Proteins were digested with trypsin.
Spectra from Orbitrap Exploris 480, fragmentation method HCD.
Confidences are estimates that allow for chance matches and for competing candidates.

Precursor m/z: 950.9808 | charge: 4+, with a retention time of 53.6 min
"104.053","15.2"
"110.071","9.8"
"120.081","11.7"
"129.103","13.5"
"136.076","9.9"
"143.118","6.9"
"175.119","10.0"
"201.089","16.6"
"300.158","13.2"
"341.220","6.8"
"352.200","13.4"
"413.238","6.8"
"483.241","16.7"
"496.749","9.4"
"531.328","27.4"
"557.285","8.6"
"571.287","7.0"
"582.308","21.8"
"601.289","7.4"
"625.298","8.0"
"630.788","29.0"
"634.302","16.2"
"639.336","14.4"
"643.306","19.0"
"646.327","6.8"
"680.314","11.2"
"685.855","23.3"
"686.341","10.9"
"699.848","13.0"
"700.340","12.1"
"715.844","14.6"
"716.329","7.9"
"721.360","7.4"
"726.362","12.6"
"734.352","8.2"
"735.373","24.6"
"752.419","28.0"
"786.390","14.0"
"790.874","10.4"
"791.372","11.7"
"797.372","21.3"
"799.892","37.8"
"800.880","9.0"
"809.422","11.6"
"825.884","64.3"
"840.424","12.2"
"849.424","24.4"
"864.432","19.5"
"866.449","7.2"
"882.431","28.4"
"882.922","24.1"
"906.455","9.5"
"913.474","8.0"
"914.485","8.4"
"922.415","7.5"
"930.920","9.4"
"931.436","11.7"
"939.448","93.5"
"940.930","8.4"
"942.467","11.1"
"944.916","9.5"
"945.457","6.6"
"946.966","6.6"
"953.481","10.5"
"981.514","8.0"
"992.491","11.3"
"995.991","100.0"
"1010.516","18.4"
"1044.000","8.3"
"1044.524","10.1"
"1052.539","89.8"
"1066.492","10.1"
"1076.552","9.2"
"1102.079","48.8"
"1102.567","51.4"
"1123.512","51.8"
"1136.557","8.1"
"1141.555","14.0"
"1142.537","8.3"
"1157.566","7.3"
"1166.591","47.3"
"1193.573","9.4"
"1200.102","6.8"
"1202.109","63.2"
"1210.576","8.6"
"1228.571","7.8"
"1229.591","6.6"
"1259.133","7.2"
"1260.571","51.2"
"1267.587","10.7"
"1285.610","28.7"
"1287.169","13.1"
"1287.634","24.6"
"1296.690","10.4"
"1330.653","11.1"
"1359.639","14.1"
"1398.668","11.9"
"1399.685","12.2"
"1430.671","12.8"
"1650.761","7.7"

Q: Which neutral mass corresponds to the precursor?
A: 3799.894 Da = 4 × (m/z − 1.00728).

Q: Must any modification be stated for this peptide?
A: No modifications to list.

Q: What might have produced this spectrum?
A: TIHMVGIGGSGMSGIAEVLLNLGYAVHGSDMSDSAVVR
Probability correct: 0.99

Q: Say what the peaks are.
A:
y1 +R 175.119
y5 531.328
y8 +MSD 864.432
y10 +SD 1066.492
y11 +G 1123.512
y12 +H 1260.571
y12²⁺ 630.788
y13 +V 1359.639
y13²⁺ 680.314
y14 +A 1430.671
y14²⁺ 715.844
y15²⁺ +Y 797.372
y16 +G 1650.761
y16²⁺ 825.884
y17²⁺ +L 882.431
y18²⁺ +N 939.448
y19²⁺ +L 995.991
y20²⁺ +L 1052.539
y21²⁺ +V 1102.079
y22²⁺ +E 1166.591
y23²⁺ +A 1202.109
y25²⁺ +GI 1287.169
b3 +TIH 352.200
b4 +M 483.241
b5 +V 582.308
b6 +G 639.336
b7 +I 752.419
b9 +GG 866.449
b10 +S 953.481
b11 +G 1010.516
b12 +M 1141.555
b12²⁺ 571.287
b13 +S 1228.571
b14 +G 1285.610
b14²⁺ 643.306
b15²⁺ +I 699.848
b16²⁺ +A 735.373
b17²⁺ +E 799.892
b18²⁺ +V 849.424
y22-H2O²⁺ 1157.566
b11-H2O 992.491
b11-H2O²⁺ 496.749
b13-H2O 1210.576
b14-H2O 1267.587
b14-H2O²⁺ 634.302
b16-H2O²⁺ 726.362
b17-H2O²⁺ 790.874
b18-H2O²⁺ 840.424
internal AE 201.089
internal AEV 300.158
internal LLN 341.220
imm M 104.053
imm H 110.071
imm Y 136.076
b17-H2O²⁺ M+1 791.372